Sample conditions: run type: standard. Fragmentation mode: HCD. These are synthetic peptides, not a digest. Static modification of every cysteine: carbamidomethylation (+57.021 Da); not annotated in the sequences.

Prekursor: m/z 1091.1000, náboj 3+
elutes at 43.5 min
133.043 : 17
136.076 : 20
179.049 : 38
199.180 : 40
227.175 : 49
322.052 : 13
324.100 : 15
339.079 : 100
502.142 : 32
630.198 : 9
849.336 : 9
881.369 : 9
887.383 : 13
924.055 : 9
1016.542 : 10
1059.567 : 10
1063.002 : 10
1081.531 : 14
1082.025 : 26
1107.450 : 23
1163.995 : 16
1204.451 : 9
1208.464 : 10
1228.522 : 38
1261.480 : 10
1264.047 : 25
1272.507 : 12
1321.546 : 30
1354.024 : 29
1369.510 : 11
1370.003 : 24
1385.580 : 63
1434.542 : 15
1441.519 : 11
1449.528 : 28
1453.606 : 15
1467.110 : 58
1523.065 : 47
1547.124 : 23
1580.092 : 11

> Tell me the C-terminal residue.
C, that is, cysteine.

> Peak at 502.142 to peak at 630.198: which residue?
The spacing comes out at 128.056. That corresponds to glutamine (Q), residue mass 128.059.

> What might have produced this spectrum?
ILFCTDNCPDHGDRSFYDLEADQYCC
Reliability: 99%

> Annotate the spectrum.
- y1, 179.049
- y2, 339.079
- y3, 502.142
- y4, 630.198
- y19 2+, 1204.451
- y20 2+, 1261.480
- y22 2+, 1369.510
- y23 2+, 1449.528
- y24 2+, 1523.065
- b2, 227.175
- b18 2+, 1107.450
- b19 2+, 1163.995
- b20 2+, 1228.522
- b21 2+, 1264.047
- b22 2+, 1321.546
- b23 2+, 1385.580
- b24 2+, 1467.110
- b25 2+, 1547.124
- a2, 199.180
- YC internal, 324.100
- imm. C(cam), 133.043
- imm. Y, 136.076
- y22 2+ iso1, 1370.003

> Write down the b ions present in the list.
b2, b18, b19, b20, b21, b22, b23, b24 and b25.